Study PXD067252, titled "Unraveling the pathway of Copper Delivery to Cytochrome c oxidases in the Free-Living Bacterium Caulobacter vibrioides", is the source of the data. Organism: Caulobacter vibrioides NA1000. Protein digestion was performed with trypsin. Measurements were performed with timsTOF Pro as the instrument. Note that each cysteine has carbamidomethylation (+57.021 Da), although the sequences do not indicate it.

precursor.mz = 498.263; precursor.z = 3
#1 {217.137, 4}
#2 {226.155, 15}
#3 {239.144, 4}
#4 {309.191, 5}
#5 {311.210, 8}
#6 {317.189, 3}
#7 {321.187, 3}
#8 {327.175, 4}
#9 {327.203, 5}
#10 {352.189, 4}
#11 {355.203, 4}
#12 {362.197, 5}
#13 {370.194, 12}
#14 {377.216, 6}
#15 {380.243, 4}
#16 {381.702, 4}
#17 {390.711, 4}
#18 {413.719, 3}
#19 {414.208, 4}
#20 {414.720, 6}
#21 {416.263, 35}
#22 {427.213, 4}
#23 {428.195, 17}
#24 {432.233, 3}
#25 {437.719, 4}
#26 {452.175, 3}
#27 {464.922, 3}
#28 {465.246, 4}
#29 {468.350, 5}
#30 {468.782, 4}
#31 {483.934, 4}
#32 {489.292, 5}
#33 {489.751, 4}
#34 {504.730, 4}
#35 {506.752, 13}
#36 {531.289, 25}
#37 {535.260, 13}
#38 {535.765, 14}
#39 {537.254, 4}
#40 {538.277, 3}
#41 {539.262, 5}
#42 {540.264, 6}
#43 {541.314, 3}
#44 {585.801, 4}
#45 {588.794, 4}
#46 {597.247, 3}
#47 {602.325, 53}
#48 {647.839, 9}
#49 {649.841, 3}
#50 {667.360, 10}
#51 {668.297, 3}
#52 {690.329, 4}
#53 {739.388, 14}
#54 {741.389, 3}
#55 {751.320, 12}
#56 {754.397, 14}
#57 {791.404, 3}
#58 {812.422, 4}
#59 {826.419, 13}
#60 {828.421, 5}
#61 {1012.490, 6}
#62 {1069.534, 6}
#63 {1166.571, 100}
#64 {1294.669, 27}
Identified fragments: 317.189 (y3), 416.263 (y4), 531.289 (y5), 602.325 (y6), 739.388 (y7), 370.194 (y7(2+)), 826.419 (y8), 413.719 (y8(2+)), 1012.490 (y9), 506.752 (y9(2+)), 1069.534 (y10), 535.260 (y10(2+)), 1166.571 (y11), 1294.669 (y12), 647.839 (y12(2+)), 327.203 (b3), 667.360 (b6), 754.397 (b7), 539.262 (b10(2+)), 588.794 (b11(2+)), 309.191 (b3-H2O), 437.719 (b8-NH3(2+)), 226.155 (int. PK), 428.195 (int. PGWS), 535.765 (y10(2+)+i)
Proposed peptide: TPKPGWSHADVAAR
Match probability: 0.99
Elemental formula: C66H101N21O19
Monoisotopic mass: 1491.7583 Da
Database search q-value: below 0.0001
Protein: fructokinase (CCNA_01192, A0A0H3C5W7)
Residues: 85-98
Precursor neutral mass: 1491.767 Da